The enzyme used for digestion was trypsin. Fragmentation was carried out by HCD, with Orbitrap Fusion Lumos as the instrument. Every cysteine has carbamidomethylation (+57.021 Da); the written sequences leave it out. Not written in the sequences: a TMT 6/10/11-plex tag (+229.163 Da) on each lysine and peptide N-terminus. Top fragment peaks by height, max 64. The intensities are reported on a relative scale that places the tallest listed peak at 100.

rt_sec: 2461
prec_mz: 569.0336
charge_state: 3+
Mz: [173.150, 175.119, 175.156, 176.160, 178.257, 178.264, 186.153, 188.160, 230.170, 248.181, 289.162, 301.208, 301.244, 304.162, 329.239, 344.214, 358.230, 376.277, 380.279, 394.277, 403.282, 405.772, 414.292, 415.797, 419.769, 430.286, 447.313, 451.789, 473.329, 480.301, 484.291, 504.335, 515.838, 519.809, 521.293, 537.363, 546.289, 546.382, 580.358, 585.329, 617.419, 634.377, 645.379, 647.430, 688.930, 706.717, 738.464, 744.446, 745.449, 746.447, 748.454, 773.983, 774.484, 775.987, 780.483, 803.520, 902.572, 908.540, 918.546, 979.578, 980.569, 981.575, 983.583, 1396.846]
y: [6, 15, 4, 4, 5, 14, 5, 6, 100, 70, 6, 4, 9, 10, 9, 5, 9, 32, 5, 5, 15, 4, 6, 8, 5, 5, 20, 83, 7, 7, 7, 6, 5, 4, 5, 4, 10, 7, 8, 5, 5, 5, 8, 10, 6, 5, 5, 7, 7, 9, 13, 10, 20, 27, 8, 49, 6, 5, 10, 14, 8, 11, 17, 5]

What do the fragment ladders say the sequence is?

Charge 3+ and m/z 569.0336 put the neutral mass of the precursor at 1704.079 Da.

y series from the C-terminal end, starting value H2O + H+ (19.018):
y1 376.277: +357.259 = K(+229.16)
y2 447.313: +71.036 = A
y3 546.382: +99.069 = V
y4 647.430: +101.048 = T
y? 803.520: +156.090 = a gap that may be R, or G + V (this step gives no order)
y? 918.546: +115.026 = D
End of the y ladder to MH+: 786.54 = a stretch of undetermined residues

The b ions, taken from the N-terminus, build up from a proton (1.007):
b1 329.239: +328.232 = V with the terminal +229.16
b2 430.286: +101.047 = T
b4 902.572: +472.286 = a gap that may be D + K(+229.16) (this step gives no order)

From b 430.286, y 918.546 and the neutral mass: 357.26 = K(+229.16)

Sequence with mass gaps: VTKD<gap 156.090>TVAK.

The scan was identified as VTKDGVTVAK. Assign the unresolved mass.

GV accounts for the 156.090 gap (calc. 156.090).
The peptide's calculated mass is 1704.075 Da.

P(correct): 0.99
Peak labels:
376.277 y1
447.313 y2
546.382 y3
647.430 y4
803.520 y6
918.546 y7
688.930 y9++
329.239 b1
430.286 b2
394.277 b3++
902.572 b4
451.789 b4++
480.301 b5++
580.358 b7++
301.244 a1
230.170 whole tag